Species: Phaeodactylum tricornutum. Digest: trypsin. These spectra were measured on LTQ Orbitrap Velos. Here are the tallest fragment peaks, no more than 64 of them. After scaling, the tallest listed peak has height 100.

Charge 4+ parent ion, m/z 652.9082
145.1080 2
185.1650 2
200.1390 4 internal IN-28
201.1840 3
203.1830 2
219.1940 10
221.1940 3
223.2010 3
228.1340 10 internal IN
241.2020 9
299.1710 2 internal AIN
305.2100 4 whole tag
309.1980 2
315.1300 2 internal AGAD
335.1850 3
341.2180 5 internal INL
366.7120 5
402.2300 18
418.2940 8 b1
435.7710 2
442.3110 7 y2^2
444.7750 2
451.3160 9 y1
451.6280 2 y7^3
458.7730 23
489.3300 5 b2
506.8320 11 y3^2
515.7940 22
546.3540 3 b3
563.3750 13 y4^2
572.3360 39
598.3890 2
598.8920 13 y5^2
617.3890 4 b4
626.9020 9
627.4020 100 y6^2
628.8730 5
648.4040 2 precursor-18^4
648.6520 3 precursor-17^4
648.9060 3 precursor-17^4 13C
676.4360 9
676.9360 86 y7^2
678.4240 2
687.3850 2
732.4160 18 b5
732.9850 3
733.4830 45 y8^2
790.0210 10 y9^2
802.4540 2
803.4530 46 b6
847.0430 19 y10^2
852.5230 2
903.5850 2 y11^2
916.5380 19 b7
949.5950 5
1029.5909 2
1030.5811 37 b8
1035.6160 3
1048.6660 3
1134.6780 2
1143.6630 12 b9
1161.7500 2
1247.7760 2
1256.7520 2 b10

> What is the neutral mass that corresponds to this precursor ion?
2607.604 Da, calculated as (m/z − 1.00728) × 4.

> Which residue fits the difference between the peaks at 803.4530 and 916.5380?
The interval measures 113.0850 and matches leucine or isoleucine (L/I), residue mass 113.0841.

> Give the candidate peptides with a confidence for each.
[+304.2054]-LAGADAINLLVGALEK[+304.2054]K[+304.2054] (0.99)

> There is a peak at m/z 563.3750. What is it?
m/z 563.3750 is y4^2: the last 4 residues (LEKK), charge 2+.